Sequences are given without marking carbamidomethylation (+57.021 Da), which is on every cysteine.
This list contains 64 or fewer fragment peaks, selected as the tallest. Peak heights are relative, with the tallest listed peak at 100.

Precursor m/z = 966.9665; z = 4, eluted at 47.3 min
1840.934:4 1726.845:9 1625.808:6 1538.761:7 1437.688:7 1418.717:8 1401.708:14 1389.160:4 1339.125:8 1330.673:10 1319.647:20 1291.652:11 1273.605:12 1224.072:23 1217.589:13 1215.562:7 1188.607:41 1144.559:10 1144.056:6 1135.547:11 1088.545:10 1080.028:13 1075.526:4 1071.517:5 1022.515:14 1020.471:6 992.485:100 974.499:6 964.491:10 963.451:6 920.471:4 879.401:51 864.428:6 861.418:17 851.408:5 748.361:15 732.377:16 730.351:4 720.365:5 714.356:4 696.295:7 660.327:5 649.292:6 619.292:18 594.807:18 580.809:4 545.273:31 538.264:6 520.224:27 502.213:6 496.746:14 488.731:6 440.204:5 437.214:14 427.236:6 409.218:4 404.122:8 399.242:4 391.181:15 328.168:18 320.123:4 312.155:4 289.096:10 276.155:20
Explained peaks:
276.155,y2
289.096,CQ internal
312.155,PDV internal
320.123,DGF internal
328.168,PVM internal
391.181,y3
404.122,CQD internal
409.218,a4
427.236,PVMV internal
437.214,b4
440.204,b8(2+)
496.746,b9(2+)
502.213,y4-18
520.224,y4
545.273,b10(2+)
594.807,b11(2+)
619.292,y5
649.292,b6
660.327,b12(2+)
720.365,a7
730.351,b7-18
732.377,y6
748.361,b7
851.408,a8
861.418,y7
879.401,b8
920.471,y16(2+)
964.491,a9
974.499,y8
992.485,b9
1022.515,y18(2+)
1080.028,y19(2+)
1088.545,y9
1135.547,y20-17(2+)
1144.056,y20(2+)
1144.559,y20(2+) iso1
1188.607,b11
1215.562,y21-17(2+)
1217.589,y10
1224.072,y21(2+)
1273.605,y22(2+)
1291.652,a12
1319.647,b12
1330.673,y11
1339.125,y23(2+)
1389.160,b25(2+)
1401.708,y12
1418.717,b13
1538.761,y13
1625.808,y14
1726.845,y15
Likeliest peptide: IGEHPDVMLPVMVCQDGFITSHAIENIELVEDEK, probability 0.99
Monoisotopic mass: 3863.8420 Da
Precursor error: -1.3 ppm
Explained intensity: 91%
Bonds covered: 27 of 33
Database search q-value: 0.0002
Taxon: Acetivibrio thermocellus

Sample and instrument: The protein sample was treated with trypsin for digestion. The spectra come from Q Exactive, and fragmentation was by HCD.